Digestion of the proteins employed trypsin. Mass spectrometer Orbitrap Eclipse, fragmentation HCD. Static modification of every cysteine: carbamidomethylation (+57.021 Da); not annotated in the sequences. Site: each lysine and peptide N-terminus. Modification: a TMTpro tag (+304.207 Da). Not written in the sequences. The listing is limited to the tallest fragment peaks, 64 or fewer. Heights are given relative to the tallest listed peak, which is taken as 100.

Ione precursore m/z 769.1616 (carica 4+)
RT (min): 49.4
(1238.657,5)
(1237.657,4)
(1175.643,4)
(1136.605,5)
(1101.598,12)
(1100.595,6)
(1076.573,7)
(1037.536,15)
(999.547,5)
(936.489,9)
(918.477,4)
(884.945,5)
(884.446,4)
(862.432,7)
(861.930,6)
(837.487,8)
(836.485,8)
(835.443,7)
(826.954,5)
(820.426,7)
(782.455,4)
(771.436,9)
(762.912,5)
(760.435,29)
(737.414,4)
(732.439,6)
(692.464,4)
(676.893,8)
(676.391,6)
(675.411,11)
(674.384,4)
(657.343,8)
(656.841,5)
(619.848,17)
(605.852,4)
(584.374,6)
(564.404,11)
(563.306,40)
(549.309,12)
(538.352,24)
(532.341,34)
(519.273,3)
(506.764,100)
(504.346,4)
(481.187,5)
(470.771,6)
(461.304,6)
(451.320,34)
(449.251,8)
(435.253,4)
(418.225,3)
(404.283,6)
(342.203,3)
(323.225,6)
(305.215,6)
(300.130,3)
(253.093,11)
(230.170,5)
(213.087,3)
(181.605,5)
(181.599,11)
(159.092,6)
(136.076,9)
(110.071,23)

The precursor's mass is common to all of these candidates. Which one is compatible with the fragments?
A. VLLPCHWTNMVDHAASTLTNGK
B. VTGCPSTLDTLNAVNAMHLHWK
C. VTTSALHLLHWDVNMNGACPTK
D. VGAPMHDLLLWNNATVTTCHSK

D, VGAPMHDLLLWNNATVTTCHSK. Tally of matched b and y ions: 4 for A, 3 for B, 3 for C and 21 for D.

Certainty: 99%
Fragment assignments:
immonium H: 110.071
immonium W: 159.092
internal HD: 253.093
internal NNA: 300.130
tag ion: 305.215
internal DLL: 342.203
b1+: 404.283
y4++: 418.225
b6++: 449.251
y1+: 451.320
b2+: 461.304
internal PMHD: 481.187
a3+: 504.346
b7++: 506.764
y6++: 519.273
b3+: 532.341
y2+: 538.352
b8++: 563.306
b9++: 619.848
y3+: 675.411
b10++: 676.391
b10++ iso1: 676.893
a5+: 732.439
b5+: 760.435
y4+: 835.443
y12++: 861.930
y12++ iso1: 862.432
y13++: 918.477
y5+: 936.489
y6+: 1037.536
y7+: 1136.605
y8+: 1237.657
y8+ iso1: 1238.657